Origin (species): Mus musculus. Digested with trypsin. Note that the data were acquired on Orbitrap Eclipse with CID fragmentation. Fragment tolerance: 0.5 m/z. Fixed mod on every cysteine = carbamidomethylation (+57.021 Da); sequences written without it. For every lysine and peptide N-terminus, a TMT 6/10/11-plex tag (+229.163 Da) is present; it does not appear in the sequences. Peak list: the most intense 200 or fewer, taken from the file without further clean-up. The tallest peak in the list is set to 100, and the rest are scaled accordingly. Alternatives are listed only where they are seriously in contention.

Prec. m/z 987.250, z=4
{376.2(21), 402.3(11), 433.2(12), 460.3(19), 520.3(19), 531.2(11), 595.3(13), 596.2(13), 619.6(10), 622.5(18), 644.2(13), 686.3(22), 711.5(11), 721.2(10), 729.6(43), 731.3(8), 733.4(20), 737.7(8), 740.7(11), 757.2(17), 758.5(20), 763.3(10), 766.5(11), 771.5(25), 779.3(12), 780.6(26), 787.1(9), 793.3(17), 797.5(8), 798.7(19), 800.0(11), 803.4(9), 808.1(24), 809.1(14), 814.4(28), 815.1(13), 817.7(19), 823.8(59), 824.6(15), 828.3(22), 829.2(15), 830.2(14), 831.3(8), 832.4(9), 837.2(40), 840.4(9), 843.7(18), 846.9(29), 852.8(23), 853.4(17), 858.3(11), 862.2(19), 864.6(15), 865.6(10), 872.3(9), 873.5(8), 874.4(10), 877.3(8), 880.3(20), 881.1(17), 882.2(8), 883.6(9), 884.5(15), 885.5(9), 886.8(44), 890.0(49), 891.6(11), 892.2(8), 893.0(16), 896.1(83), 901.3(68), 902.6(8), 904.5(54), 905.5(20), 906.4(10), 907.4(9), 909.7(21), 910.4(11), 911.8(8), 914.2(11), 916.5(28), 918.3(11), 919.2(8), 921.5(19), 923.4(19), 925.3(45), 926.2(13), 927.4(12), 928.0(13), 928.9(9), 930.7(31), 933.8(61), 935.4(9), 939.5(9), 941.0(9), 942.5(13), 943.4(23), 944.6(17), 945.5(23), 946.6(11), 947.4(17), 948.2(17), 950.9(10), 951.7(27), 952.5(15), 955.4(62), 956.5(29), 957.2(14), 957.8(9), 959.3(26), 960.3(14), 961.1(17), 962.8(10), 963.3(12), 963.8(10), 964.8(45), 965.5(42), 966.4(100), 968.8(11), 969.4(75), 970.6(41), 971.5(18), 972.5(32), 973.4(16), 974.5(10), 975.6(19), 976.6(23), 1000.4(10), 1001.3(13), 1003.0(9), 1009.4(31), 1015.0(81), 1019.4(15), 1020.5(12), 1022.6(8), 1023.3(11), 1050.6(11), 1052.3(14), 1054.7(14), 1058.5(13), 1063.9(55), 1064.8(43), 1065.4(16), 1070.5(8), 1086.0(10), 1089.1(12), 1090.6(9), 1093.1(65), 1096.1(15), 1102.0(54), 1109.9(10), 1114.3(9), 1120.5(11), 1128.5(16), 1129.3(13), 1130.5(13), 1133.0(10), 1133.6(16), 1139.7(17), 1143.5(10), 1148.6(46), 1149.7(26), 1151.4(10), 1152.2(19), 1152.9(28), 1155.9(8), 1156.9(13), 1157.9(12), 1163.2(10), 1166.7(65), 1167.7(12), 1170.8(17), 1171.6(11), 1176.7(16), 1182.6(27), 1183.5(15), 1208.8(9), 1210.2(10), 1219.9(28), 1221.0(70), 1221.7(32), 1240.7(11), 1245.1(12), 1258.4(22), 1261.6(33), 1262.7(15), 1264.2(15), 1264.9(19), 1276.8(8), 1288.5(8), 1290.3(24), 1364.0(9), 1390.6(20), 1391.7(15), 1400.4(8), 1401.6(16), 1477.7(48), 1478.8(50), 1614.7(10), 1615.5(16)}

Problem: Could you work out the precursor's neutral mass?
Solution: 3944.971 Da, where the mass equals 4 times (m/z − 1.00728).

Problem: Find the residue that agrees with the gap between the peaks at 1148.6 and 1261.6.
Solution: Spacing 113.0 -> leucine or isoleucine (L/I), residue mass 113.1.

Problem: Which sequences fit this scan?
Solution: TEEREQQLQSTLQQAQGFHSEIEDFLLELNR
Confidence: 99%
Lower-ranked matches: nothing close

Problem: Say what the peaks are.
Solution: 402.3 -> y3, 531.2 -> y4, 644.2 -> y5, 904.5 -> y7, 1019.4 -> y8, 1148.6 -> y9, 1261.6 -> y10, 1390.6 -> y11, 1477.7 -> y12, 1614.7 -> y13, 1009.4 -> y17(2+), 460.3 -> b2, 874.4 -> b5, 837.2 -> b12(2+), 1093.1 -> b17(2+), 1166.7 -> b18(2+), 823.8 -> b19(3+), 1015.0 -> b24(3+), 1130.5 -> b7 or y9-18, 905.5 -> y7 13C, 1020.5 -> y8 13C, 1149.7 -> y9 13C, 1262.7 -> y10 13C, 1391.7 -> y11 13C, 1478.8 -> y12 13C

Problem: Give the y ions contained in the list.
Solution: y3, y4, y5, y7, y8, y9, y10, y11, y12, y13 and y17.